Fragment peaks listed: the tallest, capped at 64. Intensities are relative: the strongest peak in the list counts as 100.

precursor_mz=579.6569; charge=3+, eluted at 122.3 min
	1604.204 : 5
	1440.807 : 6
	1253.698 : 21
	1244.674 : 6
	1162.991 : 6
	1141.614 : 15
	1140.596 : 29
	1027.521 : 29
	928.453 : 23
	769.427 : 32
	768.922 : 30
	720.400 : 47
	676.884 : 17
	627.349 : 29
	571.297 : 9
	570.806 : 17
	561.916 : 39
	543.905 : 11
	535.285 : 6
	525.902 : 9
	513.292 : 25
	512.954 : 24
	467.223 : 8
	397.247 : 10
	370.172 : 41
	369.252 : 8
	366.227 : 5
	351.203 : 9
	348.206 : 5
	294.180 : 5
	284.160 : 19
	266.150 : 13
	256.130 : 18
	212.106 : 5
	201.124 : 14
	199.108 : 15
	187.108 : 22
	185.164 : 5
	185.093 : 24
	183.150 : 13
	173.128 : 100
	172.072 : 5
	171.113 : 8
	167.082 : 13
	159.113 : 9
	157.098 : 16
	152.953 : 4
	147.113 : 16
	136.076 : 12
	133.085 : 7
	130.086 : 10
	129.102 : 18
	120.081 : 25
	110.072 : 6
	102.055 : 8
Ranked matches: {"SLPSVLLVYREEGFK": "almost certain, 99%"}
Modified residues: none | Mass error: -1.2 ppm | From protein: Mitochondrial 2-oxodicarboxylate carrier 1 (ODC1, Q03028) | Species: Saccharomyces cerevisiae | Observed mass: 1735.949 Da | Specificity: one end was not made by the enzyme
Peaks accounted for:
  147.113 y1
  294.180 y2
  351.203 y3
  928.453 y7
  1027.521 y8
  1140.596 y9
  570.806 y9(2+)
  1253.698 y10
  627.349 y10(2+)
  676.884 y11(2+)
  720.400 y12(2+)
  768.922 y13(2+)
  512.954 y13(3+)
  201.124 b2
  129.102 y1-18
  130.086 y1-17
  173.128 a2
  157.098 int PS-28
  159.113 int SV-28
  167.082 int PS-18
  185.093 int PS
  187.108 int SV
  266.150 int PSV-18
  284.160 int PSV
  397.247 int LPSV
  102.055 immonium E
  120.081 immonium F
  136.076 immonium Y
  513.292 y13(3+) iso1
  769.427 y13(2+) iso1

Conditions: The biological material was derived from Saccharomyces cerevisiae. Conditions of this sample: material: mitochondria. The enzyme used for digestion was trypsin. The experiment used Orbitrap Exploris 480 as its mass spectrometer.